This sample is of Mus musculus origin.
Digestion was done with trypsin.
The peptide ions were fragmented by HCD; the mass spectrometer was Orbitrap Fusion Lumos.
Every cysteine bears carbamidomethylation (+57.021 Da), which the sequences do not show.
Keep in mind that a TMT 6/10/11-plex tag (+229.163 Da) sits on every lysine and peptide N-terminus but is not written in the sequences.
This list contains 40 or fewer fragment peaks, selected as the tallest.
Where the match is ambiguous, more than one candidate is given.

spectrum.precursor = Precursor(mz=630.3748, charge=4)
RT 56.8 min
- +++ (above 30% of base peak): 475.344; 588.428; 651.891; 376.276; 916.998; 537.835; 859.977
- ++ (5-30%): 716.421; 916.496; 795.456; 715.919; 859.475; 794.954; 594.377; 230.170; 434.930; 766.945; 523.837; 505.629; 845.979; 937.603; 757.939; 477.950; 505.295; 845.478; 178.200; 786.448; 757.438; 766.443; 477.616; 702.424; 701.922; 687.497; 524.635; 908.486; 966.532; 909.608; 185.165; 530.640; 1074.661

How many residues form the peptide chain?
Its length is 18 residues.

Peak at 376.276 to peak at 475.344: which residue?
Here the gap is 99.068, a match for valine (V) with its residue mass of 99.068.

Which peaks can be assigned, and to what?
376.276 is y(1) | 475.344 is y(2) | 588.428 is y(3) | 687.497 is y(4) | 937.603 is b(6) | 1074.661 is b(7) | 537.835 is b(7) 2+ | 594.377 is b(8) 2+ | 651.891 is b(9) 2+ | 434.930 is b(9) 3+ | 715.919 is b(10) 2+ | 477.616 is b(10) 3+ | 766.443 is b(11) 2+ | 794.954 is b(12) 2+ | 859.475 is b(13) 2+ | 916.496 is b(14) 2+ | 757.438 is b(11)-H2O 2+ | 786.448 is b(12)-NH3 2+ | 909.608 is a(6) | 230.170 is whole tag | 477.950 is b(10) 3+ M+1 | 716.421 is b(10) 2+ M+1 | 757.939 is b(11)-H2O 2+ M+1 | 766.945 is b(11) 2+ M+1 | 795.456 is b(12) 2+ M+1 | 859.977 is b(13) 2+ M+1 | 916.998 is b(14) 2+ M+1

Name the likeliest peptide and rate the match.
LERPVIHIDQTGENVIVK - 99%

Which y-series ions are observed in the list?
y1, y2, y3 and y4.

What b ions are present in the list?
b6, b7, b8, b9, b10, b11, b12, b13 and b14.

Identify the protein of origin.
Amine oxidase [flavin-containing] B (Maob, Q8BW75), residues 231 to 248.

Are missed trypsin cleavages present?
No, none.